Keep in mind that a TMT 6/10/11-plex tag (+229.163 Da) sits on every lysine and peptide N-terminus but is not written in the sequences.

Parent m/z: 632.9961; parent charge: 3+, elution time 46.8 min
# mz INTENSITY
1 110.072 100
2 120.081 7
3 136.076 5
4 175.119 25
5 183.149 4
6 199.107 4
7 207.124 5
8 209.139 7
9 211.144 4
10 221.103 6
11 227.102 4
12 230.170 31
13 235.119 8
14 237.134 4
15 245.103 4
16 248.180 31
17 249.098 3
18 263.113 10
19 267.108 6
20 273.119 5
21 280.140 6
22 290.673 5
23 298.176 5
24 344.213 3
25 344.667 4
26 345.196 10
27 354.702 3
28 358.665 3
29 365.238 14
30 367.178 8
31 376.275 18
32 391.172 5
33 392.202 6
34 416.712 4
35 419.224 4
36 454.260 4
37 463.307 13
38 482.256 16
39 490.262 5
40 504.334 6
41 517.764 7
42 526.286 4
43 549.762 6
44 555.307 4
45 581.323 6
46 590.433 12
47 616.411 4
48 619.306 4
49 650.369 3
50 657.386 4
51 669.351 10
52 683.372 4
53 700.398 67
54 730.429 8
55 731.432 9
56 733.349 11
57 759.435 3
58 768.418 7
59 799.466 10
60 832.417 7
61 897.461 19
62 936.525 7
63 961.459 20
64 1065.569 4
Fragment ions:
y1 175.119
y4 490.262
y6 700.398
y7 799.466
y8 936.525
y9 1065.569
b1 344.213
b3 619.306
b4 733.349
b5 832.417
b6 961.459
b7++ 549.762
y2-NH3 273.119
y6-NH3 683.372
b3-CH4SO 555.307
b4-CH4SO 669.351
b5-CH4SO 768.418
b6-CH4SO 897.461
int(PL-CO) 183.149
int(HV-CO) 209.139
int(PL) 211.144
int(HV) 237.134
int(EH-H2O) 249.098
int(EH) 267.108
int(PLS) 298.176
int(PLSLD) 526.286
immonium H 110.072
intact tag 230.170
Top candidate: NM(+15.99)QNVEHVPLSLDR - very high
Modified residues: oxidation on M2 | Formula: C77[13C]4H134N23[15N]O26S | Precursor mass error: -3.2 ppm | Bond coverage: 9 of 13 | From protein: Proteasome subunit beta type-1 (PSMB1, F6YYB1) | Measured neutral mass: 1895.966 Da

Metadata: The biological material was derived from Equus caballus. Conditions of this sample: strain: Warmblood; material: gluteus medius muscle; mixed groups: myofibrillar myopathy and control horses in one TMT10 set; extract: RIPA buffer protein extract, tryptic peptides. The protein sample was treated with trypsin for digestion. The measurements were made on Q Exactive HF.